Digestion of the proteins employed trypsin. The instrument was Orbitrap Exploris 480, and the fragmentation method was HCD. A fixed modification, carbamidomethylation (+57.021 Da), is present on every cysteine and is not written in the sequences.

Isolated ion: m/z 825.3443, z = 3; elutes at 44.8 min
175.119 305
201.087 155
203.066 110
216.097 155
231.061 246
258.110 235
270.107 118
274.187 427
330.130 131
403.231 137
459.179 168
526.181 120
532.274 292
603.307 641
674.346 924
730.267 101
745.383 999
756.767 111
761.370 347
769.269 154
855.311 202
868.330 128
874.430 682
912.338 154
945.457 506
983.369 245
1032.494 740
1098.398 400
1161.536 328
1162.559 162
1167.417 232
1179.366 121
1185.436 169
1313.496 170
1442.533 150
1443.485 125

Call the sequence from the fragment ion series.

With a charge of 3+, the precursor at m/z 825.3443 amounts to 2473.011 Da as a neutral molecule.

y ions read from the C-terminal end; the starting point is water plus a proton (19.018):
y1 175.119: +156.101 = R
y2 274.187: +99.068 = V
y3 403.231: +129.044 = E
y4 532.274: +129.043 = E
y5 603.307: +71.033 = A
y6 674.346: +71.039 = A
y7 745.383: +71.037 = A
y8 874.430: +129.047 = E
y9 945.457: +71.027 = A
y10 1032.494: +87.037 = S
y11 1161.536: +129.042 = E
Spacing between the final y ion and MH+: 1312.48 = a gap, left open

b series, N-terminal residue first, counted from a proton (1.007):
b2 231.061: +230.054 = a gap consistent with D + D
b3 330.130: +99.069 = V
b4 459.179: +129.049 = E
b 855.311: +396.132 = a gap, left open
b 912.338: +57.027 = G
b 983.369: +71.031 = A
b 1098.398: +115.029 = D
b 1185.436: +87.038 = S
b 1313.496: +128.060 = Q
b 1442.533: +129.037 = E

Partial sequence: [230.054 Da]VE[396.132 Da]GADSQESAEAAAEEVR.

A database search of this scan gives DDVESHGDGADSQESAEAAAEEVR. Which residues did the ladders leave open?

230.054 Da is DD, whose residues add up to 230.054.
396.132 Da is SHGD, whose residues add up to 396.139.
Total: 2473.011 Da calculated, 2473.011 Da from the precursor.

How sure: 99%
Peaks accounted for: y1 175.119, internal AE 201.087, a2 203.066, internal SQ 216.097, b2 231.061, internal QE 258.110, y2 274.187, b3 330.130, y3 403.231, b4 459.179, y4 532.274, y5 603.307, y6 674.346, y7 745.383, b15-NH3++ 756.767, b8 855.311, y8 874.430, b9 912.338, y9 945.457, b10 983.369, y10 1032.494, b11 1098.398, y11 1161.536, b12-H2O 1167.417, b12 1185.436, b13 1313.496, b14 1442.533